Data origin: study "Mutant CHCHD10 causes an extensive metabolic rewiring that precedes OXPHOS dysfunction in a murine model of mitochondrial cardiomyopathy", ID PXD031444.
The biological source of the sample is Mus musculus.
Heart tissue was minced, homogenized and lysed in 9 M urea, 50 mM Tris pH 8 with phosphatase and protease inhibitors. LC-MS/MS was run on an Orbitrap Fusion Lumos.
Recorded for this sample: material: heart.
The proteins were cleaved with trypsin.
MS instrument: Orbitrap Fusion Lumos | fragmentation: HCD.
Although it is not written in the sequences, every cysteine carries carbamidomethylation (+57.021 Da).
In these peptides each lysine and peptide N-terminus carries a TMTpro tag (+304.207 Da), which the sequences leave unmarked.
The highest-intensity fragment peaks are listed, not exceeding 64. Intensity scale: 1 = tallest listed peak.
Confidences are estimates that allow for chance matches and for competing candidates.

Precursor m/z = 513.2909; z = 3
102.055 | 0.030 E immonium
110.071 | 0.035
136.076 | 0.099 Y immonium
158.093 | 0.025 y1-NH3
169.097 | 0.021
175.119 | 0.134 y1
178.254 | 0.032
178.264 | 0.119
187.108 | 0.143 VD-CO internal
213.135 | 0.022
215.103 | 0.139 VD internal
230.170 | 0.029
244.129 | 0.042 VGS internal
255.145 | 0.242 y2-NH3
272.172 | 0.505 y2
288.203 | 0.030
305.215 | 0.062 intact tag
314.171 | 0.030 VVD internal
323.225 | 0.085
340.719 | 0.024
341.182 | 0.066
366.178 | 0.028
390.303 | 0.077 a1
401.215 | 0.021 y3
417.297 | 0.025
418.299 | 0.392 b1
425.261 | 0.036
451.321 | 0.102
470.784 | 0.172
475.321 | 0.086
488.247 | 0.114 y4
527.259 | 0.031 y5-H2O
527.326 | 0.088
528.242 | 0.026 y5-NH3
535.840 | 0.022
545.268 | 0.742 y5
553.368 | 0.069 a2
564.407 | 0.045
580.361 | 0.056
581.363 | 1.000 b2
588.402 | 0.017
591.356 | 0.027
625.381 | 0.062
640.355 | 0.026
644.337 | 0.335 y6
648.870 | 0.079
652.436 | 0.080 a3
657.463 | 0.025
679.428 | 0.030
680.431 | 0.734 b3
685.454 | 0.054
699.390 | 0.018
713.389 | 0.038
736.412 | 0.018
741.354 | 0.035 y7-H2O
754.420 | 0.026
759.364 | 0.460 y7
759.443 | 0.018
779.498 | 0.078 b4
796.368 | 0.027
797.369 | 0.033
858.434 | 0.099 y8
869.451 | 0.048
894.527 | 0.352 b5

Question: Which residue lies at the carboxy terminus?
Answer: R (arginine).

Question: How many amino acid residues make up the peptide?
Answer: 11 residues in total.

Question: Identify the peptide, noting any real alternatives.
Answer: IYVVDVGSEPR
Conf.: very high

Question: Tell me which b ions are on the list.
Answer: b1, b2, b3, b4 and b5.